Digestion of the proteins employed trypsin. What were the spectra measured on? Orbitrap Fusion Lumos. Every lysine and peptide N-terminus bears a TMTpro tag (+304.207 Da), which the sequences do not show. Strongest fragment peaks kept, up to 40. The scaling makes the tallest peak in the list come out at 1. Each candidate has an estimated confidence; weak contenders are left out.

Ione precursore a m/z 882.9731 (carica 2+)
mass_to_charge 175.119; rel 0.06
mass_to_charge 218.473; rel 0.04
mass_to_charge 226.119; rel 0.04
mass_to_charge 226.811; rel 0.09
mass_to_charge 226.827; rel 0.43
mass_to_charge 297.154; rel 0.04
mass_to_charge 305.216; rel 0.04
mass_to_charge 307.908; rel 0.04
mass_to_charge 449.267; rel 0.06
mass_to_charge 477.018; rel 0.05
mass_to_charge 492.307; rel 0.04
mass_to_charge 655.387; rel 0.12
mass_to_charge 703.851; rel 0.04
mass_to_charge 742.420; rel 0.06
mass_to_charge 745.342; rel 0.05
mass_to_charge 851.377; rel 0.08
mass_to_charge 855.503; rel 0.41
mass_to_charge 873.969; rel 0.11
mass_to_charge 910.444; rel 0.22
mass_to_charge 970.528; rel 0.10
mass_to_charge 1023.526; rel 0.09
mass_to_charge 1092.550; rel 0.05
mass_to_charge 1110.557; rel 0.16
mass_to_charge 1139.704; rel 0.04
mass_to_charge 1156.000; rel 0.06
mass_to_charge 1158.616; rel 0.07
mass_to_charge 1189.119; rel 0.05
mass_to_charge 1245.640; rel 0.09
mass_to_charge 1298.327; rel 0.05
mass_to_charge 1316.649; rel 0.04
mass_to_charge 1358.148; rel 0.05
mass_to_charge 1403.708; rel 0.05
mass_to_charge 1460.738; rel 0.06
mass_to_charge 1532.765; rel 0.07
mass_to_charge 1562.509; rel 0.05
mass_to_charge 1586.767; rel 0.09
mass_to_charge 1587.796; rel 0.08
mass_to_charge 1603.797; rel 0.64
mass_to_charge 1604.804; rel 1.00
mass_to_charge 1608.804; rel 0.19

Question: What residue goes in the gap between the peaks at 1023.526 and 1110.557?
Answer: The residue mass of serine (S) is 87.032, which matches the gap of 87.031.

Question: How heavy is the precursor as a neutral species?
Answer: The m/z less the proton mass (1.00728), all multiplied by 2, is 1763.932 Da.

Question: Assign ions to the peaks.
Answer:
175.119 → y1
297.154 → int(PQA)
305.216 → tag ion
449.267 → b2
492.307 → a3
655.387 → y6
742.420 → y7
855.503 → y8
873.969 → p-H2O++
910.444 → b7
970.528 → y9
1023.526 → b8
1092.550 → b9-H2O
1110.557 → b9
1158.616 → y11
1245.640 → y12
1403.708 → y14

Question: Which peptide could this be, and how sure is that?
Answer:
1) GSASSTDLSPQAIAR	0.99